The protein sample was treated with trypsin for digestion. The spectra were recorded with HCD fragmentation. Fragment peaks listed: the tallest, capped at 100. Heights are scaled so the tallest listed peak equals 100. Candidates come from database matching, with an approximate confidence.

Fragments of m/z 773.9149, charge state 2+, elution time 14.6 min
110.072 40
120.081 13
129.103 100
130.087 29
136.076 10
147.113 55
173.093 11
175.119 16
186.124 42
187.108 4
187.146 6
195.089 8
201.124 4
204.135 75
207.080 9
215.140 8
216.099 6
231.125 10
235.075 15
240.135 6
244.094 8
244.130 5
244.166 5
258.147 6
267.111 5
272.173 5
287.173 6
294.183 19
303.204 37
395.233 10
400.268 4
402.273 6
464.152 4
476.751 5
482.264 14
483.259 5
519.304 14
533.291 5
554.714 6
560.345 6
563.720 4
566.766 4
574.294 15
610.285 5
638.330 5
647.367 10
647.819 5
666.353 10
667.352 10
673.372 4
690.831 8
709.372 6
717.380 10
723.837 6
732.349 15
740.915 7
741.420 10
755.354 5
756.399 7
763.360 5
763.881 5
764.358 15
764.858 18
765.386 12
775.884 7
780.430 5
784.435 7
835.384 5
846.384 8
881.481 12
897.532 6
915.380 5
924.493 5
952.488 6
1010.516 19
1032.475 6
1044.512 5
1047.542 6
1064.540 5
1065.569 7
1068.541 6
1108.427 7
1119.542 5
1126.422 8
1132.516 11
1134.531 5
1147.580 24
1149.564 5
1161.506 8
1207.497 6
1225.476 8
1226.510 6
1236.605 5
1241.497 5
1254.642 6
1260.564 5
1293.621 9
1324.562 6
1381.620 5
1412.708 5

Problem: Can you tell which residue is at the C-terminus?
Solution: Lysine (K)

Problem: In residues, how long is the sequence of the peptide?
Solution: 14 residues.

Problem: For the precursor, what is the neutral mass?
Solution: It is 1545.815 Da, since (m/z − 1.00728) × 2 gives that value.

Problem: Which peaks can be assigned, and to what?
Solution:
ion	m/z
y1 +K	147.113
y2 +F	294.183
y3 +T	395.233
y4 +S	482.264
y7 +ANI	780.430
y8 +T	881.481
y9 +E	1010.516
y10 +H	1147.580
y10(2+)	574.294
y13(2+) +TGK	717.380
b2 +LT	215.140
b6	666.353
b9 +TAN	952.488
b9(2+)	476.751
b10 +I	1065.569
b10(2+)	533.291
y1-18	129.103
y1-17	130.087
b5-18	519.304
a2	187.146
a3	244.166
a9	924.493
internal-TGK	287.173
Imm-H	110.072
Imm-F	120.081

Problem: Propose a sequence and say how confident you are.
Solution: LTGKHETANISTFK - 0.99